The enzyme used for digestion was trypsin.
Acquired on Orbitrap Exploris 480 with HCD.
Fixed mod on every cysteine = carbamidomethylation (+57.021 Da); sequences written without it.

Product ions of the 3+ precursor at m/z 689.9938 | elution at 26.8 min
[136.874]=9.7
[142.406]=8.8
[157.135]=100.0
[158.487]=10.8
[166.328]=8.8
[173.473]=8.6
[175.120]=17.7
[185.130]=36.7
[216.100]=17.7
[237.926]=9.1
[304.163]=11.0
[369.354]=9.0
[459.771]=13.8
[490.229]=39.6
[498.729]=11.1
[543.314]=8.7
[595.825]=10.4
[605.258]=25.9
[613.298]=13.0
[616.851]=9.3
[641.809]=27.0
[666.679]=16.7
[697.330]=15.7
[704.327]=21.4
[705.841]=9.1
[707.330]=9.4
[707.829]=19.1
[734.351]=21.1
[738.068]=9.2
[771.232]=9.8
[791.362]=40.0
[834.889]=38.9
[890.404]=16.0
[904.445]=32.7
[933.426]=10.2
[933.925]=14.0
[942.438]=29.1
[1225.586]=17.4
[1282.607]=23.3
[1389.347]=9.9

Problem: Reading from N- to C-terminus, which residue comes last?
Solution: Arginine, R.

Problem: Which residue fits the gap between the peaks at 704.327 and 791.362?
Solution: The step is 87.035; serine (S) has residue mass 87.032 and matches it.

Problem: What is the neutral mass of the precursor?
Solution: Evaluating 3 × (m/z − 1.00728) gives 2066.960 Da.

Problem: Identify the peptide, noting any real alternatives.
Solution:
* ALSQSNGQGPSHLSVDGEER (confidence 99%)

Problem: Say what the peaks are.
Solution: y1 at 175.120 | y2 at 304.163 | y4 at 490.229 | y5 at 605.258 | y6 at 704.327 | y7 at 791.362 | y8 at 904.445 | y11 at 1225.586 | y11^2 at 613.298 | y12 at 1282.607 | y12^2 at 641.809 | y13^2 at 705.841 | y14^2 at 734.351 | y16^2 at 834.889 | y18^2 at 942.438 | b2 at 185.130 | y13-17^2 at 697.330 | y17-17^2 at 890.404 | y18-18^2 at 933.426 | y18-17^2 at 933.925 | a2 at 157.135 | int(SQ) at 216.100

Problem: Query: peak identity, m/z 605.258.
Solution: m/z 605.258 is due to y5, that is, the last 5 residues (DGEER), charge 1+.